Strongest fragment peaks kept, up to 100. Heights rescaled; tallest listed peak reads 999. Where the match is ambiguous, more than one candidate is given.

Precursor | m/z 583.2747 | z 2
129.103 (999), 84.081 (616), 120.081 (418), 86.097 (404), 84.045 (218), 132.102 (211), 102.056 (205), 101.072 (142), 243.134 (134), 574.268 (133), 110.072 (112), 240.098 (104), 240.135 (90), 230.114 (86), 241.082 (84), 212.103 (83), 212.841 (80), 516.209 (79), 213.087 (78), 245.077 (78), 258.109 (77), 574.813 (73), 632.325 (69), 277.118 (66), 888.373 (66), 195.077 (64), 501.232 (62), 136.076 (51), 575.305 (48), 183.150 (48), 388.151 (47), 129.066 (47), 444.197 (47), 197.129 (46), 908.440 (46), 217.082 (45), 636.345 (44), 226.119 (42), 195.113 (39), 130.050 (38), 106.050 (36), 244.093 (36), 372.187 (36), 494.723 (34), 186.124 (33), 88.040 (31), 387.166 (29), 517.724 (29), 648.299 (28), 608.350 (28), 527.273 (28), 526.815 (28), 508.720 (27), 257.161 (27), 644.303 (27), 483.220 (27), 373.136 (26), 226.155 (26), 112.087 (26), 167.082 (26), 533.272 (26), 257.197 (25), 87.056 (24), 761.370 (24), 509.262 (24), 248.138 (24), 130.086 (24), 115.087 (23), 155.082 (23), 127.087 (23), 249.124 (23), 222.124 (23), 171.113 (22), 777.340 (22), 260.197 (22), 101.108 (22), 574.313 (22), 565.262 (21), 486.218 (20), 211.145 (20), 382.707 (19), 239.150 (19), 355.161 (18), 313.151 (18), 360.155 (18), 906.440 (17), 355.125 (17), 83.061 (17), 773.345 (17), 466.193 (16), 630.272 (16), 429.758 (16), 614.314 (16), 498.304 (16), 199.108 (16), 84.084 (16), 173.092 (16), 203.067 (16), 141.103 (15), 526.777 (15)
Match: QEFEKQDEL
Certainty: 99%
Modifications: none
Mass error: +4.3 ppm
Backbone bonds with an ion: 4 of 8
Observed mass: 1164.535 Da
Annotated peaks: E-H2O immonium at 84.05; K-NH3 immonium at 84.08; L/I immonium at 86.10; D immonium at 88.04; a1 at 101.07; K immonium at 101.11; E immonium at 102.06; F immonium at 120.08; y1 at 132.10; a2 at 230.11; b2-H2O at 240.10; b2-NH3 at 241.08; y2-H2O at 243.13; b2 at 258.11; internal-QDE-H2O at 355.13; y6-H2O^2 at 372.19; internal-QDE at 373.14; b3-H2O at 387.17; b3-NH3 at 388.15; b7-H2O^2 at 444.20; y4-H2O at 486.22; internal-EKQD at 501.23; b8-H2O^2 at 508.72; b4-H2O at 516.21; b8^2 at 517.72; internal-FEKQ at 533.27; precursor-H2O^2 at 574.27; y5-H2O at 614.31; y5 at 632.33; b5-H2O at 644.30; y6 at 761.37; b6-NH3 at 773.35; b7-NH3 at 888.37; y7 at 908.44

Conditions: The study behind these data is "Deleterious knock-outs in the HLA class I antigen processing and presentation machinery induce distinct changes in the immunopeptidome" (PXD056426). This sample is of Homo sapiens origin. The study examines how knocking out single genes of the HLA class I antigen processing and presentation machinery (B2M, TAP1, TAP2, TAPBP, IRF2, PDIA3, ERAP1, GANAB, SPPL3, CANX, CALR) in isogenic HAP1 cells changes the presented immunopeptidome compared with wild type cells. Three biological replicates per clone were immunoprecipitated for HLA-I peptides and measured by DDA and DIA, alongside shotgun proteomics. Recorded for this sample: strain: HAP1; material: cultured cells; extract: HLA class I immunopeptides (W6/32 immunoprecipitation). The peptides went into the measurement without being digested by a protease. Instrument = Q Exactive HF; fragmentation = HCD.